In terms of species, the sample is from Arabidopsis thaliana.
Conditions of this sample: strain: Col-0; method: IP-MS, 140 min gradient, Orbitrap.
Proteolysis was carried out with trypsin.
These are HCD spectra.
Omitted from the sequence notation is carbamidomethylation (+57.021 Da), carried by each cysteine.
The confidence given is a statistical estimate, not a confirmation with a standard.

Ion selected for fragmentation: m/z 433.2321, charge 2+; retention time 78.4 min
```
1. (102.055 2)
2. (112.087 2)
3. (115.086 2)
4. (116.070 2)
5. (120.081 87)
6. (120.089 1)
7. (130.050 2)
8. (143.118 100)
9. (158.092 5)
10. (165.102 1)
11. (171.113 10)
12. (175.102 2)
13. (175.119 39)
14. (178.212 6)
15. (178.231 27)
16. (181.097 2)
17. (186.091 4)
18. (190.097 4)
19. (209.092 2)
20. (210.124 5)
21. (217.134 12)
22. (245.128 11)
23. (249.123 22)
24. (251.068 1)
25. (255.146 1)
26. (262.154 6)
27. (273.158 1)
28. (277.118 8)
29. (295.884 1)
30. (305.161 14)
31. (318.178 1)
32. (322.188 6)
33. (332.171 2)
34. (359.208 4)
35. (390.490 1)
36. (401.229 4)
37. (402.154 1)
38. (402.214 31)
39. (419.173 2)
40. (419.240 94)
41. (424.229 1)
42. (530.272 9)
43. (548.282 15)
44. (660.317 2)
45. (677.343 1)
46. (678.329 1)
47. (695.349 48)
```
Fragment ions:
175.119: y1 +R
322.188: y2 +F
419.240: y3 +P
548.282: y4 +E
695.349: y5 +F
171.113: b2 +GI
318.178: b3 +F
158.092: y1-NH3
305.161: y2-NH3
401.229: y3-H2O
402.214: y3-NH3
530.272: y4-H2O
677.343: y5-H2O
678.329: y5-NH3
143.118: a2
424.229: parent-H2O²⁺
217.134: internal PF-CO
245.128: internal PF
249.123: internal FE-CO
277.118: internal FE
102.055: imm. E
112.087: imm. R-NH3
120.081: imm. F
Best hit: GIFEPFR (0.99)
Elemental formula: C42H60N10O10 | Monoisotopic mass: 864.4494 Da | Precursor mass error: +0.3 ppm | Measured neutral mass: 864.450 Da